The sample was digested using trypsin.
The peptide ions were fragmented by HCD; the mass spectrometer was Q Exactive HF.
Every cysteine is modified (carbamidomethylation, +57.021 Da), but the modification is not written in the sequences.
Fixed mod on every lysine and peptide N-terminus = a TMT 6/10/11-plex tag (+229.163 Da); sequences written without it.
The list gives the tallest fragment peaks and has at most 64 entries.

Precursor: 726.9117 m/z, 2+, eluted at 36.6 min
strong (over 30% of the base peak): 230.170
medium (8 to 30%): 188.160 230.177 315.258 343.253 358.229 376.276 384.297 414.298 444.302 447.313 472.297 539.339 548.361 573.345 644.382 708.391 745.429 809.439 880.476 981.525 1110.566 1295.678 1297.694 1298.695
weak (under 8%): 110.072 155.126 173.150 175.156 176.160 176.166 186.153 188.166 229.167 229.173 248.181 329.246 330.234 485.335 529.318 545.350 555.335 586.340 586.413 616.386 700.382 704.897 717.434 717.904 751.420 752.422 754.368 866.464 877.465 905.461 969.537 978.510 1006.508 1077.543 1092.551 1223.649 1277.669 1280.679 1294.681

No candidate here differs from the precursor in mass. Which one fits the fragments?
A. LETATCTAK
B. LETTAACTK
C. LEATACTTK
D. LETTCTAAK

It is A, LETATCTAK. How many b and y ions does each candidate match? 16 for A, 10 for B, 8 for C and 10 for D.

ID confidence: confident
Matched peaks:
230.17: tag ion
315.26: a1
343.25: b1
376.28: y1
444.30: a2
447.31: y2
472.30: b2
545.35: a3
548.36: y3
555.34: b3-H2O
573.35: b3
616.39: a4
644.38: b4
708.39: y4
717.43: a5
717.90: precursor-H2O^2
745.43: b5
809.44: y5
877.47: a6
880.48: y6
905.46: b6
978.51: a7
981.53: y7
1006.51: b7
1077.54: b8
1092.55: y8-H2O
1110.57: y8